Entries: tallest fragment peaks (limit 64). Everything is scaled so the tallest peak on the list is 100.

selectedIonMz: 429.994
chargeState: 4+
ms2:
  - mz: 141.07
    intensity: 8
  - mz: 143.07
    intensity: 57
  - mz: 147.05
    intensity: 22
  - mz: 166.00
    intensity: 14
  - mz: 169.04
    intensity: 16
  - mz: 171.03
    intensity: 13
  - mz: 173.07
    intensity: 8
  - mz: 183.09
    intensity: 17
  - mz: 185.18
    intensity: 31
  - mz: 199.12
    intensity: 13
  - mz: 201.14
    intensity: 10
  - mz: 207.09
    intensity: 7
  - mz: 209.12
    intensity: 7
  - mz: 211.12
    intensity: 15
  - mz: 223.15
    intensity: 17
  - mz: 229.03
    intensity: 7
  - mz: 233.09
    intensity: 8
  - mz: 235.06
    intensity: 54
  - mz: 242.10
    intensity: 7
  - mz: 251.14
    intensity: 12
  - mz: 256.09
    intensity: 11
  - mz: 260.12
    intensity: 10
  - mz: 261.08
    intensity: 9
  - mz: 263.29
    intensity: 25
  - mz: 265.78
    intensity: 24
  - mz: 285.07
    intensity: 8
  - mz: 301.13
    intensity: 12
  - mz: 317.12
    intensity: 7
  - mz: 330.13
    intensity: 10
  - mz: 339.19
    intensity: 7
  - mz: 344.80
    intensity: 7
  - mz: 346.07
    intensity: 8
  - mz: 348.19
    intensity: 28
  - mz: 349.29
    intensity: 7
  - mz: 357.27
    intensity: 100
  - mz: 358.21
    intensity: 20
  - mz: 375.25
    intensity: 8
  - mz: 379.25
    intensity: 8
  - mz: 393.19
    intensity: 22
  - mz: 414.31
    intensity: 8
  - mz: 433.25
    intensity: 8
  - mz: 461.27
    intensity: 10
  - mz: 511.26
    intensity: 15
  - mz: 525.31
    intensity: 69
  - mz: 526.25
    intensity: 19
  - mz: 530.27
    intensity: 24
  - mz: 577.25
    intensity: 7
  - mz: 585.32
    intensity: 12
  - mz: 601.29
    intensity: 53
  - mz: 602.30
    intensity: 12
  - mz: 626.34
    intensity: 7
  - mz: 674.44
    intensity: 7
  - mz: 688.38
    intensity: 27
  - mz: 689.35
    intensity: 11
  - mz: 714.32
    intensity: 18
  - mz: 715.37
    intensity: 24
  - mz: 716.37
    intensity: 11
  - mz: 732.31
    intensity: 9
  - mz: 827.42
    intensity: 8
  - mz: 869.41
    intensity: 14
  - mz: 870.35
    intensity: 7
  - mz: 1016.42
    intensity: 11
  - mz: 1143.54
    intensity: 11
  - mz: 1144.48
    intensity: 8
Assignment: LPHIIGGSDLIAHHAR(+10.01)
Posterior probability: 0.99
PTMs: a heavy SILAC label on R16
Theoretical neutral mass: 1715.9459 Da
Explained intensity: 37%
Protein's organism: Homo sapiens
Precursor neutral mass: 1715.947 Da
Peak assignments:
185.18 y1
256.09 y2
393.19 y3
530.27 y4
265.78 y4²⁺
601.29 y5
301.13 y5²⁺
714.32 y6
827.42 y7
414.31 y7²⁺
1143.54 y11
211.12 b2
348.19 b3
461.27 b4
688.38 b7
344.80 b7²⁺
375.25 y3-H2O
330.13 b3-H2O
379.25 b8-H2O²⁺
585.32 b12-H2O²⁺
183.09 a2
433.25 a4
602.30 y5 13C
689.35 b7 13C
1144.48 y11 13C

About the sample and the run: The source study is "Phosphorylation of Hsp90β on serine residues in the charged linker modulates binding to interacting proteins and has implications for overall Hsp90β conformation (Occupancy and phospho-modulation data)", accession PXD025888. Sample: Homo sapiens. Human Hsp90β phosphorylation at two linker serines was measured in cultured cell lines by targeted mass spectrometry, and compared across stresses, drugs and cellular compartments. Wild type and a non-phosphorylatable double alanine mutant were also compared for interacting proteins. The measurements were made on Orbitrap Fusion. Fragment m/z values are accurate only to about 0.5.